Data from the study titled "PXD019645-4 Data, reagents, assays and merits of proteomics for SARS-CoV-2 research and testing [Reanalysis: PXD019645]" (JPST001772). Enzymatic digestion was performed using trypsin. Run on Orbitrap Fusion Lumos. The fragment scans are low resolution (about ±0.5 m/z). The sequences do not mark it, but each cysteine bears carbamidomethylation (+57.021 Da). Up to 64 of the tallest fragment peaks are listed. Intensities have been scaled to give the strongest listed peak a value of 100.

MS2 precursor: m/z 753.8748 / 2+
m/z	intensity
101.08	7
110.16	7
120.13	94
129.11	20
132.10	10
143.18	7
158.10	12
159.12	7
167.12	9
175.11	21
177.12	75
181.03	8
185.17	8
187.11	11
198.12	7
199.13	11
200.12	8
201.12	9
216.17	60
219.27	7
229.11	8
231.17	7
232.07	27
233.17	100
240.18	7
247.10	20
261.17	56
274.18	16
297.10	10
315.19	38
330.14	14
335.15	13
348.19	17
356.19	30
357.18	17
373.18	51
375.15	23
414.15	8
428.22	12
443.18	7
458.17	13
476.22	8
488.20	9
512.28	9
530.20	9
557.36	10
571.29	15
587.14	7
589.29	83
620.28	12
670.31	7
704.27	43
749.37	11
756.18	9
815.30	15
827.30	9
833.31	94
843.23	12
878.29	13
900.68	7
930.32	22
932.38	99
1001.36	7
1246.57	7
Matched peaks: 175.11 y1, 373.18 y3, 589.29 y5, 704.27 y6, 833.31 y7, 932.38 y8, 1246.57 y11, 261.17 b2, 348.19 b3, 476.22 b4, 158.10 y1-NH3, 356.19 y3-NH3, 815.30 y7-H2O, 330.14 b3-H2O, 458.17 b4-H2O, 557.36 b5-H2O, 233.17 a2, 571.29 y5-H2O or y10-H2O(2+)
Likeliest peptide: FLSQVVEDSEPTR
Confidence: 0.99
Molecular formula: C65H103N17O24; Theoretical neutral mass: 1505.7362 Da; Precursor error: -0.8 ppm; Bond coverage: 9 of 12; Residues whose order the peaks leave open: F1-L2, S9-E10, P11-T12